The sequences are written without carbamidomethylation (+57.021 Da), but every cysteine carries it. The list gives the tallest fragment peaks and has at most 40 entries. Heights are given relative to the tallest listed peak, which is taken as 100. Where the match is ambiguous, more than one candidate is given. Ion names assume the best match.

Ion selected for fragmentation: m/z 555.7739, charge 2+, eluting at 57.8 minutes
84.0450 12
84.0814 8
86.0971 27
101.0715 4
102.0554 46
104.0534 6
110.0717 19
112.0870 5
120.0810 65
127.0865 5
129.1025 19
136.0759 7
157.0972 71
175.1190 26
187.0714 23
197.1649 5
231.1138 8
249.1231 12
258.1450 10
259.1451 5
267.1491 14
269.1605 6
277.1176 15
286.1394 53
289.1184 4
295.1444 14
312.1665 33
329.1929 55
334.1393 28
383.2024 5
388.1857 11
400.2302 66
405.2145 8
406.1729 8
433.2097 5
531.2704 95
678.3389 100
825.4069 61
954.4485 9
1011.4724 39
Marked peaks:
y1: 175.1190
y3: 329.1929
y4: 400.2302
y5: 531.2704
y6: 678.3389
y7: 825.4069
y8: 954.4485
y9: 1011.4724
b2: 157.0972
b3: 286.1394
b4: 433.2097
y3-NH3: 312.1665
y4-NH3: 383.2024
a2: 129.1025
a3: 258.1450
a4: 405.2145
internal GE: 187.0714
internal EF-CO: 249.1231
internal FF-CO: 267.1491
internal EF: 277.1176
internal FF: 295.1444
internal GEF: 334.1393
immonium E-H2O: 84.0450
immonium E: 102.0554
immonium M: 104.0534
immonium R-NH3: 112.0870
immonium F: 120.0810
Leading candidate: VGEFFMAPGR
Confidence in the match: near certain
Chemical formula: C51H75N13O13S
Error: +0.4 ppm
Matched intensity: 89%
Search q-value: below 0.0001
Order not shown by the fragments: P8-G9

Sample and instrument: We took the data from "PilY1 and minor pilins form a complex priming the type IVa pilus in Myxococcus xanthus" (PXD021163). Sample source (organism): Myxococcus xanthus DK 1622. Sample conditions: strain: DK1622 derivative. The digesting enzyme was trypsin. For these measurements the instrument was Q Exactive.